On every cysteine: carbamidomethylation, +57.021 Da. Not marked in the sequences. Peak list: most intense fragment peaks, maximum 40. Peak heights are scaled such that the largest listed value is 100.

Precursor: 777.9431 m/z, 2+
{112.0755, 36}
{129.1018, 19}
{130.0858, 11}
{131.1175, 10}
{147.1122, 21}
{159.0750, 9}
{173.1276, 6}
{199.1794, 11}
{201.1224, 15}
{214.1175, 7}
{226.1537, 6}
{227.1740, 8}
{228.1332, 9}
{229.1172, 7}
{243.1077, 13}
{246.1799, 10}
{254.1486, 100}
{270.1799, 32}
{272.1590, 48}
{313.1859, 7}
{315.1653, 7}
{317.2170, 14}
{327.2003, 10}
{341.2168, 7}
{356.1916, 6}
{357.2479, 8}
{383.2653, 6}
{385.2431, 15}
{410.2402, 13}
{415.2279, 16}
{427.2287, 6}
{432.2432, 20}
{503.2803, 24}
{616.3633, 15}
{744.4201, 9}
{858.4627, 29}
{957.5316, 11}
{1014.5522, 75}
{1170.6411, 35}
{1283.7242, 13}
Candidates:
#1 DLAPLKEFILPGGGK (60%)
Matched peaks: y1-H2O at 129.1018, y1-NH3 at 130.0858, y1 at 147.1122, a2 at 201.1224, b2 at 229.1172, a3 at 272.1590, y5 at 415.2279

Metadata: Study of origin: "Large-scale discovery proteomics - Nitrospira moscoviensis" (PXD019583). Species of origin: Nitrospira moscoviensis. Conditions of this sample: run type: fraction series; strain: M-1; genome: NZ_CP011801.1; material: cells; medium: NOB mineral salts medium with nitrite; setting: membrane bioreactor, steady state; extract: soluble protein fraction, high pH reversed-phase fractionated; fraction: high pH fraction 6. Protein cleavage by trypsin. The mass spectrometer was Q Exactive.